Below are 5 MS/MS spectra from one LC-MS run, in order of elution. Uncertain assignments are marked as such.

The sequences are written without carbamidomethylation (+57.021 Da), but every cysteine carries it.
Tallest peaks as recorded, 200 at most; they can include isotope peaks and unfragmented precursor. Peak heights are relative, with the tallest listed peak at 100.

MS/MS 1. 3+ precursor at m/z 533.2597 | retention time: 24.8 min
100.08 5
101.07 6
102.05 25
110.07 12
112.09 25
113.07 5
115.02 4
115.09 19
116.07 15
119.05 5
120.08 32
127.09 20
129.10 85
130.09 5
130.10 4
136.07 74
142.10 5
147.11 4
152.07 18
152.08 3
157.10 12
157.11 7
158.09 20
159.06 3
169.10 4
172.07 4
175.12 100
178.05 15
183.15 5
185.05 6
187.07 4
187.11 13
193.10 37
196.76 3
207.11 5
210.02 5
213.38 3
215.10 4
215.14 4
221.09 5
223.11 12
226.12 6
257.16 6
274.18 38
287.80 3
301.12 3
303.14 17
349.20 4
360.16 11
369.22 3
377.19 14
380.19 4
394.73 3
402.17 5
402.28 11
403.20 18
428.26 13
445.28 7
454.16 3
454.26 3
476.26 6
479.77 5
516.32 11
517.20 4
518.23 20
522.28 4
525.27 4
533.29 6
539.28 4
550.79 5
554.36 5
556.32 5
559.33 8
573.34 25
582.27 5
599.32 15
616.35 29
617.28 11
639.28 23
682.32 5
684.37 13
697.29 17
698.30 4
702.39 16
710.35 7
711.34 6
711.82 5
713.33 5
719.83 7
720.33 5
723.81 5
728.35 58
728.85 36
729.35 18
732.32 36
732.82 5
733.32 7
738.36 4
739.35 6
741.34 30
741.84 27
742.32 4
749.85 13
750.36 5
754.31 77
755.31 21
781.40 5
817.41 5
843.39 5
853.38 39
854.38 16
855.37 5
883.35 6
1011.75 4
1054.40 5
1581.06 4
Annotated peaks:
y(1) 175.12
y(2) 274.18
y(3) 445.28
y(4) 559.33
y(5) 616.35
y(12)(2+) 749.85
b(2) 157.10
b(4) 476.26
b(7) 853.38
y(1)-H2O 157.11
y(1)-NH3 158.09
y(2)-NH3 257.16
y(3)-NH3 428.26
y(5)-NH3 599.32
y(7)-NH3 843.39
y(12)-NH3(2+) 741.34
a(2) 129.10
internal-GYR 377.19
imm E 102.05
imm R-NH3 112.09
imm F 120.08
imm Y 136.07
a(2)+i 130.10
y(12)-NH3(2+)+i 741.84
b(7)+i 854.38
Leading candidate: VGYRFDDEGNK[Carbamyl]VR
Confidence: 80%
Lower-ranked matches: [Carbamyl]-VGYRFDDEGNKVR [10%]
Too few site-determining ions to place the modification firmly.

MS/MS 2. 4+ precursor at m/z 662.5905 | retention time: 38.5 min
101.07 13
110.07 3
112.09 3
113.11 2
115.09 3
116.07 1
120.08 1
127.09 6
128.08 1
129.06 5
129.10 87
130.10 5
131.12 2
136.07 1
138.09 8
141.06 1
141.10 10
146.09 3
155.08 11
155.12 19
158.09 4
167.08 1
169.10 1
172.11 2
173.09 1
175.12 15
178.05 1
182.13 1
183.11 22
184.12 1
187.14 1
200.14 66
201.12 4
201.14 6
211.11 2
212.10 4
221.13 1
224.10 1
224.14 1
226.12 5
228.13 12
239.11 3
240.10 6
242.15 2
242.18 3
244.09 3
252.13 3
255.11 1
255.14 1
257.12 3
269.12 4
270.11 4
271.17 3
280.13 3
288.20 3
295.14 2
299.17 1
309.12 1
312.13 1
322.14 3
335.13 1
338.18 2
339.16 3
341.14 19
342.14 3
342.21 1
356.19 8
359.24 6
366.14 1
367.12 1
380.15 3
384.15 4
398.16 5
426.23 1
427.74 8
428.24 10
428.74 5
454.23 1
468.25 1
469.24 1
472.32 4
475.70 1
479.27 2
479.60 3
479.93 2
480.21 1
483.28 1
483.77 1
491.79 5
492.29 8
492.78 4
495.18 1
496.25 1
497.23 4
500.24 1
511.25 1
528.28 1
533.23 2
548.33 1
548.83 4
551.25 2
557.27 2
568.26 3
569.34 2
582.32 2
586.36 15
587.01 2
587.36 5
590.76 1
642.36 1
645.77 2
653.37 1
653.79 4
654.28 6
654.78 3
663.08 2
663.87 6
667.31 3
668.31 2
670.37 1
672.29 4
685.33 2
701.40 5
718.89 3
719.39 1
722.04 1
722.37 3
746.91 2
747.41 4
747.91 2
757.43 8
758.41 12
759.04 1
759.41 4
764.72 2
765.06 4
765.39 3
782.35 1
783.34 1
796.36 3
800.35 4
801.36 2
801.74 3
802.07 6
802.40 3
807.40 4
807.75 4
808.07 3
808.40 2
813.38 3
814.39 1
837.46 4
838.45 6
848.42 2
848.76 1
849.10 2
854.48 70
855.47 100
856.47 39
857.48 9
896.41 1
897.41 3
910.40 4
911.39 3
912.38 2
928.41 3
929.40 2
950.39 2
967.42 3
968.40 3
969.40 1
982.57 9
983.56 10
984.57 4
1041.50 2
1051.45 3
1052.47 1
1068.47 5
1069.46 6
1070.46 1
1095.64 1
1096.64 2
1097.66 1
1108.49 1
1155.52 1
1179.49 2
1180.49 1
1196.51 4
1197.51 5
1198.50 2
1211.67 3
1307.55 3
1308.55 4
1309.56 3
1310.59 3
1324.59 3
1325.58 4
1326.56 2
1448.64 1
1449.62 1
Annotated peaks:
y(1) 175.12
y(2) 288.20
y(3) 359.24
y(4) 472.32
y(5) 586.36
y(6) 701.40
y(7) 758.41
y(8) 855.47
y(8)(2+) 428.24
y(9) 983.56
y(9)(2+) 492.29
y(10) 1096.64
y(10)(2+) 548.83
y(11) 1211.67
y(13)(2+) 670.37
y(14)(2+) 718.89
y(14)(3+) 479.60
y(15)(2+) 747.41
y(21)(3+) 722.04
y(22)(3+) 764.72
y(23)(3+) 807.40
b(2) 228.13
b(3) 356.19
y(1)-NH3 158.09
y(2)-NH3 271.17
y(3)-NH3 342.21
y(5)-NH3 569.34
y(8)-NH3 838.45
y(9)-NH3(2+) 483.77
b(2)-NH3 211.11
b(3)-H2O 338.18
b(3)-NH3 339.16
a(2) 200.14
internal-GPG 212.10
internal-PGA 226.12
internal-GAD 244.09
internal-NGP 269.12
internal-PGN[Deamidated] 270.11
internal-NLA 299.17
internal-PGAD 341.14
internal-PGN[Deamidated]N 384.15
internal-PGN[Deamidated]NL 497.23
internal-PGADIK 582.32
imm Q 101.07
imm R-NH3 112.09
a(2)+i 201.14
internal-PGAD+i 342.14
y(8)(2+)+i 428.74
y(5)+i 587.36
y(14)(2+)+i 719.39
y(21)(3+)+i 722.37
y(15)(2+)+i 747.91
y(7)+i 759.41
y(22)(3+)+i 765.06
y(22)(3+)+2i 765.39
y(23)(3+)+i 807.75
y(23)(3+)+2i 808.07
y(8)+i 856.47
y(8)+2i 857.48
y(9)+i 984.57
Leading candidate: NLQQGDRVENGPGADIKPGN[Deamidated]NLALR
Confidence: 95%
Explained intensity: 47%

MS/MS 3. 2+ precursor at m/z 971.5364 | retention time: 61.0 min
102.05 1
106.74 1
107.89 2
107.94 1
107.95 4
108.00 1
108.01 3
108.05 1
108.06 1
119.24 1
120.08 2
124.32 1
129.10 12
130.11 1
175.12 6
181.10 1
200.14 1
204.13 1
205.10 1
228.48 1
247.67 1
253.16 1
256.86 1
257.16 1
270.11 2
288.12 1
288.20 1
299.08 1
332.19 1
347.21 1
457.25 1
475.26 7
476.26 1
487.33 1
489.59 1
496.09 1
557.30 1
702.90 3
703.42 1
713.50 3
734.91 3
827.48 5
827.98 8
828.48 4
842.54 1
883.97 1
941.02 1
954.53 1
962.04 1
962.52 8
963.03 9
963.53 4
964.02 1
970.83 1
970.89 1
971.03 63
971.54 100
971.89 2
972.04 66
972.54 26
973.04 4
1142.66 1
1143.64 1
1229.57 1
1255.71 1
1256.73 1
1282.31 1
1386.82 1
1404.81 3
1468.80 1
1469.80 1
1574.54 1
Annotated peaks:
y(1) 175.12
y(2) 288.20
y(4) 487.33
y(6) 713.50
y(7) 842.54
y(10) 1142.66
y(11) 1255.71
y(14)(2+) 827.48
b(3) 288.12
b(5) 557.30
b(16)(2+) 883.97
b(3)-H2O 270.11
precursor-H2O(2+) 962.04
precursor-NH3(2+) 962.52
precursor(2+) 971.03
imm E 102.05
y(14)(2+)+i 827.98
y(14)(2+)+2i 828.48
precursor-NH3(2+)+i 963.03
precursor-NH3(2+)+2i 963.53
precursor(2+)+i 971.54
precursor(2+)+2i 972.04
precursor(2+)+3i 972.54
Leading candidate: ASELRELGNEELLAKLR picked at isotope +1
Confidence: 99%
Explained intensity: 80%

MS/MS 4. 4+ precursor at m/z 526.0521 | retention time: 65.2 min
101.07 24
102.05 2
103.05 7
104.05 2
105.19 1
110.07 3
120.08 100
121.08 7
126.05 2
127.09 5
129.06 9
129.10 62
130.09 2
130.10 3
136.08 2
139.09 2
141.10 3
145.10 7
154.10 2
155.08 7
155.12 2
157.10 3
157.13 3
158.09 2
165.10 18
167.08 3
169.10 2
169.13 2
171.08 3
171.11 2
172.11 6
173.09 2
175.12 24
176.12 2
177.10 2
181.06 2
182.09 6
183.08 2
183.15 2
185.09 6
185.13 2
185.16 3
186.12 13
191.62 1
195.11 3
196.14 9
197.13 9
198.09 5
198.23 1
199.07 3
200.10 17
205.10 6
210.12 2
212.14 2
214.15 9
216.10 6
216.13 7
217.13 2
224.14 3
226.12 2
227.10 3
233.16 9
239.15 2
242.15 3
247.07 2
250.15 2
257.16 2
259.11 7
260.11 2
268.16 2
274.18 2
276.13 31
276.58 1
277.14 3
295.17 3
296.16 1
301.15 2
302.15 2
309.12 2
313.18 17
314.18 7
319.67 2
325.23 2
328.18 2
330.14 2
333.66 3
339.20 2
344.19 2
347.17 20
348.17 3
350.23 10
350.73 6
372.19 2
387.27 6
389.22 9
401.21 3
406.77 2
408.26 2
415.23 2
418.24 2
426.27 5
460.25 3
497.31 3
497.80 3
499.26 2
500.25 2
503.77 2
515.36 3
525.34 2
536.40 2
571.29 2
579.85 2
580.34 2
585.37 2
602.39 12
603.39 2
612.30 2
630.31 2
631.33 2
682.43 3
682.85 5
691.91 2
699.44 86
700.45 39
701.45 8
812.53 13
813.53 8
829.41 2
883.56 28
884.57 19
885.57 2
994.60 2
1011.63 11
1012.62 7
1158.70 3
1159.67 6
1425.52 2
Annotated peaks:
y(1) 175.12
y(2) 274.18
y(3) 387.27
y(4) 515.36
y(5) 602.39
y(6) 699.44
y(6)(2+) 350.23
y(7) 812.53
y(7)(2+) 406.77
y(8) 883.56
y(9) 1011.63
y(10) 1158.70
y(10)(2+) 579.85
b(2) 186.12
b(3) 314.18
b(4) 401.21
b(6) 630.31
b(8) 829.41
y(1)-NH3 158.09
y(2)-NH3 257.16
y(5)-NH3 585.37
y(6)-NH3 682.43
y(9)-NH3 994.60
y(9)-H2O(2+) 497.31
y(9)-NH3(2+) 497.80
y(12)-NH3(2+) 691.91
b(2)-NH3 169.10
b(3)-H2O 296.16
b(6)-H2O 612.30
internal-TA-CO 145.10
internal-TA-H2O 155.08
internal-PS-CO 157.10
internal-AL-CO 157.13
internal-PS-H2O 167.08
internal-AQ-CO 172.11
internal-TA 173.09
internal-PS 185.09
internal-AL 185.13
internal-QS-H2O 198.09
internal-AQ 200.10
internal-QL-CO 214.15
internal-QS 216.10
internal-SK 216.13
internal-QL 242.15
internal-FQ 276.13
internal-QTA 301.15
internal-AQL 313.18
internal-KQS 344.19
internal-FQA 347.17
internal-QLF 389.22
internal-LPSK 426.27
internal-AQLF 460.25
internal-PSKLV 525.34
imm Q 101.07
imm F 120.08
imm F+i 121.08
y(1)+i 176.12
internal-SK+i 217.13
internal-FQ+i 277.14
internal-FQA+i 348.17
y(6)(2+)+i 350.73
y(5)+i 603.39
y(6)+i 700.45
y(6)+2i 701.45
y(7)+i 813.53
y(8)+i 884.57
y(8)+2i 885.57
Leading candidate: GKQSQTAQLFQALPSKLVR picked at isotope +1
Confidence: 99%
Explained intensity: 70%

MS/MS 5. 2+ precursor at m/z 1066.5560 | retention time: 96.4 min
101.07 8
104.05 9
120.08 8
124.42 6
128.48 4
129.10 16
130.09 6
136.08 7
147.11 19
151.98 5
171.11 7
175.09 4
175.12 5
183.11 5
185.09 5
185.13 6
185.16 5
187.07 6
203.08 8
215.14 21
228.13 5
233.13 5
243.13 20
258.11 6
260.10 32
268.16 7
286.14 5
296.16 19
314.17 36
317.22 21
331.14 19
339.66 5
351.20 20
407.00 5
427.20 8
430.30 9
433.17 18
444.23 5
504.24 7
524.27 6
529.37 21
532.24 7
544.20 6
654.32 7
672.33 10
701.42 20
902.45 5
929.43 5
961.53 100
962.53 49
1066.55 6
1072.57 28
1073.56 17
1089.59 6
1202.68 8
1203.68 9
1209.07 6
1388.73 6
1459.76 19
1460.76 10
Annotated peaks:
y(1) 147.11
y(3) 317.22
y(4) 430.30
y(5) 529.37
y(7) 701.42
y(9) 961.53
y(10) 1089.59
y(11) 1202.68
y(13) 1388.73
y(14) 1459.76
b(2) 243.13
b(3) 314.17
b(6) 672.33
b(9) 929.43
y(1)-H2O 129.10
y(1)-NH3 130.09
y(10)-NH3 1072.57
b(3)-H2O 296.16
b(4)-H2O 427.20
b(6)-H2O 654.32
a(2) 215.14
internal-VA 171.11
internal-AM-CO 175.09
internal-LA 185.13
internal-AD 187.07
internal-AM 203.08
internal-QV 228.13
internal-ADA 258.11
internal-MQ 260.10
internal-VAD 286.14
internal-AMQ 331.14
internal-PYGD 433.17
imm Q 101.07
imm M 104.05
imm Y 136.08
y(9)+i 962.53
y(11)+i 1203.68
y(14)+i 1460.76
Leading candidate: ELAMQVADALQPYGDVLGLK picked at isotope +1
Confidence: 99%
Explained intensity: 80%

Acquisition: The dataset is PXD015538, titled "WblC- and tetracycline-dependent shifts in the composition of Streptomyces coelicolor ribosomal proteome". The biological material was derived from Streptomyces coelicolor A3(2). Sample details: strain: A3(2); material: 70S ribosome fraction; genotype: wild type; treatment: untreated. Digestion protease: trypsin. Fragmentation by HCD; spectra measured on Q Exactive.